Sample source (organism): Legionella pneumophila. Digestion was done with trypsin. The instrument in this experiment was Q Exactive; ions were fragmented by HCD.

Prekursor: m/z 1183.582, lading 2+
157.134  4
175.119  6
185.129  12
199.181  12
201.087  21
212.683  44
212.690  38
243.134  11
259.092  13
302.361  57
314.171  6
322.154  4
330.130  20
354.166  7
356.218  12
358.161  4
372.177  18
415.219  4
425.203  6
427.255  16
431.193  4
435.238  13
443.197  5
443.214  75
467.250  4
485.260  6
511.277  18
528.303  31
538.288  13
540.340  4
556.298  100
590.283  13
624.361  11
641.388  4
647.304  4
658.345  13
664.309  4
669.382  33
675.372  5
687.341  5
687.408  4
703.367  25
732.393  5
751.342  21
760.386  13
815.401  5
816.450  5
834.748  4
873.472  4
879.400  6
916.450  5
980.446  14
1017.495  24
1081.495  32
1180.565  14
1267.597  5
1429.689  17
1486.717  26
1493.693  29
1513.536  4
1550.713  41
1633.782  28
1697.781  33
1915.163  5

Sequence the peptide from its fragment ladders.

Precursor neutral mass is 2365.149 Da (m/z 1183.582, charge state 2+).

Take water plus a proton (19.018) as the start and read the y series from the C-terminus:
y1 175.119: +156.101 = R
y2 322.154: +147.035 = M(+15.99)
y3 435.238: +113.084 = L/I
y5 664.309: +229.071 = a gap that may be D + N (this step gives no order)
y6 751.342: +87.033 = S
y? 879.400: +128.058 = a gap that may be Q, or A + G (this step gives no order)
y? 980.446: +101.046 = T
y? 1081.495: +101.049 = T
y? 1180.565: +99.070 = V
y? 1267.597: +87.032 = S
y? 1493.693: +226.096 = a gap that may be E + P (this step gives no order)
y? 1550.713: +57.020 = G
y? 1697.781: +147.068 = F
Last y -> MH+ (whole peptide): 668.38 = an open gap

Take a proton (1.007) as the start and read the b series from the N-terminus:
b2 185.129: +184.122 = a gap that may be A + L/I (this step gives no order)
b3 314.171: +129.042 = E
b4 443.214: +129.043 = E
b5 556.298: +113.084 = L/I
b6 669.382: +113.084 = L/I
b7 816.450: +147.068 = F
b8 873.472: +57.022 = G

From these steps alone: {184.122}EELLFG{226.096}SVTT{128.058}S{229.071}LM(ox)R. I and L are not distinguished.

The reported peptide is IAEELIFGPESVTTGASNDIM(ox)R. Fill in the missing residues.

IA accounts for the 184.122 gap (calc. 184.121).
PE accounts for the 226.096 gap (calc. 226.095).
GA accounts for the 128.058 gap (calc. 128.059).
ND accounts for the 229.071 gap (calc. 229.070).
Whole peptide: calculated 2365.147 Da, measured 2365.149.

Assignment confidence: firm
Peak identities:
  175.119 y(1)
  322.154 y(2)
  435.238 y(3)
  664.309 y(5)
  751.342 y(6)
  879.400 y(8)
  980.446 y(9)
  1081.495 y(10)
  1180.565 y(11)
  1267.597 y(12)
  1493.693 y(14)
  1550.713 y(15)
  1697.781 y(16)
  185.129 b(2)
  314.171 b(3)
  443.214 b(4)
  556.298 b(5)
  669.382 b(6)
  816.450 b(7)
  873.472 b(8)
  687.341 y(6)-64
  815.401 y(8)-64
  916.450 y(9)-64
  1017.495 y(10)-64
  1429.689 y(14)-64
  1486.717 y(15)-64
  1633.782 y(16)-64
  425.203 b(4)-18
  538.288 b(5)-18
  157.134 a(2)
  415.219 a(4)
  528.303 a(5)
  641.388 a(6)
  201.087 AE internal
  243.134 EL internal
  259.092 EE internal
  330.130 AEE internal
  354.166 EEL-18 internal
  356.218 ELI internal
  372.177 EEL internal
  431.193 FGPE internal
  485.260 EELI internal